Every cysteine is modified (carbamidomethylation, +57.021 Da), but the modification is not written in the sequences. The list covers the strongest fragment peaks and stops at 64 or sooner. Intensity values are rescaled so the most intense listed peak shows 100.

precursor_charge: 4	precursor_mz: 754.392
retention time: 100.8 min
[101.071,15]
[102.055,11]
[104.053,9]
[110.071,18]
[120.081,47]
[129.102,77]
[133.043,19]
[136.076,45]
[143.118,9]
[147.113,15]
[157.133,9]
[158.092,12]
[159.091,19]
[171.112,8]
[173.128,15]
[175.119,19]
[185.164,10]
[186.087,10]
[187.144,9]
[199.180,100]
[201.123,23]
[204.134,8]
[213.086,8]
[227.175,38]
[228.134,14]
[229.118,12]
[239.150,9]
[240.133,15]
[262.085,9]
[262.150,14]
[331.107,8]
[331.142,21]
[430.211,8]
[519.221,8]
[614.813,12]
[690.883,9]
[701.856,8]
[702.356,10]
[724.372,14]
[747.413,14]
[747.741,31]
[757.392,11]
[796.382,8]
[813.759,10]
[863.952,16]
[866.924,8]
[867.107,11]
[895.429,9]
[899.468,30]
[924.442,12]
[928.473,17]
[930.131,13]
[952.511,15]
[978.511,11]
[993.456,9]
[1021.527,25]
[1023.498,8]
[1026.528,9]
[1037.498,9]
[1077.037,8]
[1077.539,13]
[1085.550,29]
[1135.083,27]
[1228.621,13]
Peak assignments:
- 175.119: y1 +R
- 262.150: y2 +S
- 1228.621: y11
- 614.813: y11++
- 863.952: y15++
- 928.473: y16++ +E
- 1021.527: y18++ +SV
- 1085.550: y19++ +Q
- 1135.083: y20++ +V
- 813.759: y22+++ +GL
- 867.107: y23+++ +C
- 227.175: b2 +LL
- 158.092: y1-NH3
- 1077.037: y19-NH3++
- 199.180: a2
- 331.142: internal-CGL
- 430.211: internal-CGLV
- 101.071: Q immonium
- 102.055: E immonium
- 133.043: C(cam) immonium
- 1077.539: y19-NH3++ isotope
ID: LLSTCGLVQSVELQEKPDLAESPKESR as its M+1 isotope
Confidence: fairly high, 90%
PTMs: only the fixed ones
Molecular formula: C128H217N35O46S
Theoretical neutral mass: 3012.5438 Da
Share of listed intensity explained: 40%
Backbone bonds with an ion: 11 of 26
Organism: Homo sapiens
Neutral mass: 3013.539 Da (M+1 peak)
Order taken from the database: S3-T4, G6-L7, S10-V11, L13-K16, P17-E25

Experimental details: The sample was prepared from Homo sapiens. Digestion was done with trypsin. The experiment used HCD for fragmentation.